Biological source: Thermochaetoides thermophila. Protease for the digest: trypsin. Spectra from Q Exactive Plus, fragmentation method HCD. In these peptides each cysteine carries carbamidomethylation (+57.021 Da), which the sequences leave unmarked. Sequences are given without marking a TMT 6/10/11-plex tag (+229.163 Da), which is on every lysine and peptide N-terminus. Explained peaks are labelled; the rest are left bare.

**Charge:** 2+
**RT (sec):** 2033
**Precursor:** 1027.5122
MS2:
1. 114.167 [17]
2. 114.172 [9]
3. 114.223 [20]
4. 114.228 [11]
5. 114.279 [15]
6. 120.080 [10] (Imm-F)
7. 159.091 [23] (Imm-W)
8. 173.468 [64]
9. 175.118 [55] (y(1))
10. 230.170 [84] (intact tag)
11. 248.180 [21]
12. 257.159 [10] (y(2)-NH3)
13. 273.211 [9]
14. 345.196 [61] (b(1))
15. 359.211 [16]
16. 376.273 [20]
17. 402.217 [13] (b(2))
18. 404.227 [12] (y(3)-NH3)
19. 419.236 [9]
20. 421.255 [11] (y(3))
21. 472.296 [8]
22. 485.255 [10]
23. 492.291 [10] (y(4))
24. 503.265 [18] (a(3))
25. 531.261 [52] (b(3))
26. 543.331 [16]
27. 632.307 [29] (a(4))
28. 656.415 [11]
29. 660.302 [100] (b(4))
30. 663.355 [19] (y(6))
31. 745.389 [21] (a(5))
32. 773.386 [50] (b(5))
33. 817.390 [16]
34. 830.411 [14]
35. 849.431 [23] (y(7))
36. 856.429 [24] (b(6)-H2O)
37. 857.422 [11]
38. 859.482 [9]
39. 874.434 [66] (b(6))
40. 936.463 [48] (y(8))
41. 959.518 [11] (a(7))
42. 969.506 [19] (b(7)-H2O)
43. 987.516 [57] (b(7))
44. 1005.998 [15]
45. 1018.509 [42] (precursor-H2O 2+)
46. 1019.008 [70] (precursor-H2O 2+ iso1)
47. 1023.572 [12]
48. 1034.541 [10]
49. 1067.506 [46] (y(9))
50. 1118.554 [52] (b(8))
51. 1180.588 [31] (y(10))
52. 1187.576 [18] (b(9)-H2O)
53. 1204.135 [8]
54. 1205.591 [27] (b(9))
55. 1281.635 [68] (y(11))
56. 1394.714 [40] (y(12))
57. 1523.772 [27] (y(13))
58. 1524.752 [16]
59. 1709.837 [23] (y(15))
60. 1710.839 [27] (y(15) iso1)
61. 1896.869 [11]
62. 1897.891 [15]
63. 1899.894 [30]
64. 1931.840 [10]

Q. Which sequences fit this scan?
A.
  DGEEITLMSWGNAFVR [99%]

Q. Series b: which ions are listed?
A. b1, b2, b3, b4, b5, b6, b7, b8 and b9.

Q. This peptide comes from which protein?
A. glutamate--tRNA ligase (CTHT_0024950, G0S5P0, Chaetomium thermophilum), residues 491 to 506.